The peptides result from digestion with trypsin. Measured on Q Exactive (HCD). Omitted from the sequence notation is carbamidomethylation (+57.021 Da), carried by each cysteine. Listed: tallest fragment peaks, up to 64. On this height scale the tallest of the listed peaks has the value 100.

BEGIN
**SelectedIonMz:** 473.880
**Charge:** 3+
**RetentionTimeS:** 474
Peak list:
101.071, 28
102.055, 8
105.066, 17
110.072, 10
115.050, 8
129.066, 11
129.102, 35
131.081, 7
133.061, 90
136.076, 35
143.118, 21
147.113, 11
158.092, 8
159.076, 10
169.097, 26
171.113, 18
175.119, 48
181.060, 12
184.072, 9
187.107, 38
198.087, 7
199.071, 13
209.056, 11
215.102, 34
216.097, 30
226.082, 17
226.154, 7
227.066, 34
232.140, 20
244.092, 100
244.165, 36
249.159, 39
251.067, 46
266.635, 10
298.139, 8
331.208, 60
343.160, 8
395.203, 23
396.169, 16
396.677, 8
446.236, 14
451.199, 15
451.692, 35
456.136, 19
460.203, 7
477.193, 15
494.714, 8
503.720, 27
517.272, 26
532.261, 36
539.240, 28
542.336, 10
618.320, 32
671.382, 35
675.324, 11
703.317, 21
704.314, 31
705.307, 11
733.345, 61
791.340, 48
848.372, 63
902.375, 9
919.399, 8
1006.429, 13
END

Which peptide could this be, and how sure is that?
  DQVASQSGDHYGR: almost certain

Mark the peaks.
175.119 = y1, 232.140 = y2, 395.203 = y3, 532.261 = y4, 266.635 = y4(2+), 704.314 = y6, 791.340 = y7, 919.399 = y8, 460.203 = y8(2+), 1006.429 = y9, 503.720 = y9(2+), 539.240 = y10(2+), 244.092 = b2, 343.160 = b3, 158.092 = y1-NH3, 902.375 = y8-NH3, 451.199 = y8-H2O(2+), 451.692 = y8-NH3(2+), 494.714 = y9-H2O(2+), 226.082 = b2-H2O, 227.066 = b2-NH3, 216.097 = a2, 101.071 = imm(Q), 110.072 = imm(H), 136.076 = imm(Y)

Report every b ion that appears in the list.
b2 and b3.